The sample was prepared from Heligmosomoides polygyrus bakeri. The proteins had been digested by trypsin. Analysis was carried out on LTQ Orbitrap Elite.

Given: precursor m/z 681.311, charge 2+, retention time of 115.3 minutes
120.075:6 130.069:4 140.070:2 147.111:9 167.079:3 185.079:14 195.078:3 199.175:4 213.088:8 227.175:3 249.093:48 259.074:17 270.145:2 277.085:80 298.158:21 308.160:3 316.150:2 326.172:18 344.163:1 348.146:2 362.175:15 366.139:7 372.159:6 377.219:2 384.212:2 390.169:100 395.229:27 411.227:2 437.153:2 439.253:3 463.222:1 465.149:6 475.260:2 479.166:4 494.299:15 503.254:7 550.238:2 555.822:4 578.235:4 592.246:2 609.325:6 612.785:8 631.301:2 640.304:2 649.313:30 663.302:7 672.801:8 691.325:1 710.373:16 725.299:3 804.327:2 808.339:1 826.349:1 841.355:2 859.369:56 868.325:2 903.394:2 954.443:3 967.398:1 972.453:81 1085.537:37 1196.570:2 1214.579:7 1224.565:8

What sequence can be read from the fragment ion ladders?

Precursor m/z = 681.311, charge = 2+, neutral mass = 1360.607 Da.

Reading the y ions from the C-terminus, with water plus a proton (19.018) as the start:
y1 147.111: +128.093 = K
y3 395.229: +248.118 = a gap, perhaps F + T
y4 494.299: +99.070 = V
y5 609.325: +115.026 = D
y6 710.373: +101.048 = T
y7 859.369: +148.996 = C(+45.99)
y8 972.453: +113.084 = L/I
y9 1085.537: +113.084 = L/I
y10 1214.579: +129.042 = E
Delta (MH+ - last y): 147.04 = M(+15.99)

Series: b; read from: N-terminus; start: a proton (1.007):
b2 277.085: +276.078 = a gap, perhaps E + M(+15.99)
b3 390.169: +113.084 = L/I
b4 503.254: +113.085 = L/I
b? 868.325: +365.071 = an open gap
b? 967.398: +99.073 = V
MH+ less water exceeds the last b ion by 376.21, corresponding to an open gap

What the steps support is M[Oxidation]ELLC[Methylthio]TDV[248.118 Da]K; they leave the rest open. L is written for L/I.

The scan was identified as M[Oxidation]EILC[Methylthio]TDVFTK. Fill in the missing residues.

FT weighs 248.116, for the gap of 248.118.
Total: 1360.608 Da calculated, 1360.607 Da from the precursor.

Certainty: near certain, 99%
Fragment assignments: 147.111 -> y1, 213.088 -> b2-CH4SO, 227.175 -> int IL, 249.093 -> a2, 259.074 -> b2-H2O, 277.085 -> b2, 316.150 -> int TDV, 326.172 -> b3-CH4SO, 362.175 -> a3, 372.159 -> b3-H2O, 377.219 -> y3-H2O, 390.169 -> b3, 395.229 -> y3, 439.253 -> b4-CH4SO, 463.222 -> int TDVF, 465.149 -> int C[Methylthio]TDV, 475.260 -> a4, 479.166 -> int LC[Methylthio]TD, 494.299 -> y4, 503.254 -> b4, 609.325 -> y5, 649.313 -> precursor-CH4SO++, 672.801 -> precursor-NH3++, 710.373 -> y6, 804.327 -> b7-CH4SO, 841.355 -> y7-H2O, 859.369 -> y7, 868.325 -> b7, 903.394 -> b8-CH4SO, 954.443 -> y8-H2O, 967.398 -> b8, 972.453 -> y8, 1085.537 -> y9, 1196.570 -> y10-H2O, 1214.579 -> y10